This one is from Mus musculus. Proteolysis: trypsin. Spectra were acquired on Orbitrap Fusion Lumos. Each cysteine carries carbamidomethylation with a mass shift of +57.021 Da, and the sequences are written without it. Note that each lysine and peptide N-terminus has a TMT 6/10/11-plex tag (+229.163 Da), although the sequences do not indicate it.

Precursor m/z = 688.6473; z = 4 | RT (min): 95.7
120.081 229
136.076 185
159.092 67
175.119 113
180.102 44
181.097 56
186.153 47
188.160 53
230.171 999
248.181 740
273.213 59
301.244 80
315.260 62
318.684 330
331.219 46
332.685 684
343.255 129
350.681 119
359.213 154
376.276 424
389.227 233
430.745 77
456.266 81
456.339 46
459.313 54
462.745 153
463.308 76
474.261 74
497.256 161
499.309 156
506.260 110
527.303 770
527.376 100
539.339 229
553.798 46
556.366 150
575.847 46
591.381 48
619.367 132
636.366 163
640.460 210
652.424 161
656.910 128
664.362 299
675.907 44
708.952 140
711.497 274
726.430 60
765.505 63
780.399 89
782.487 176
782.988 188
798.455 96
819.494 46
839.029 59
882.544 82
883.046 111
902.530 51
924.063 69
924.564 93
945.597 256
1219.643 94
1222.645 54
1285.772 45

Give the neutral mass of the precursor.
(m/z − 1.00728) × 4 = 2750.560 Da.

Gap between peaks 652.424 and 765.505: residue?
The difference is 113.081, which corresponds to leucine or isoleucine (L/I), residue mass 113.084.

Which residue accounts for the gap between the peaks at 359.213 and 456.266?
For a gap of 97.053, the match is proline (P), with residue mass 97.053.

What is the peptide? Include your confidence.
EPAHLM[Oxidation]SLFGGKPM[Oxidation]IIYK (firm, 99%)

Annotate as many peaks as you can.
230.171 → whole tag
527.303 → b3
332.685 → b4++
376.276 → y1
664.362 → b4
945.597 → y6-CH4SO
389.227 → b5++
120.081 → F immonium
539.339 → y2
136.076 → Y immonium
636.366 → a4
652.424 → y3
497.256 → b7-H2O++
499.309 → a3
359.213 → b1
462.745 → b6++
506.260 → b7++
798.455 → y17+++
456.266 → b2
765.505 → y4
553.798 → b8-H2O++
331.219 → a1

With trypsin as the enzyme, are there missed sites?
None were missed.

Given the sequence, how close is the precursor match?
By calculation the m/z is 688.6441, which means an error of +4.7 ppm.

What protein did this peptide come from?
Gelsolin (Gsn, P13020), residues 529 to 546.

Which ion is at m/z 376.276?
m/z 376.276 represents y1, namely the last residue (K), charge 1+.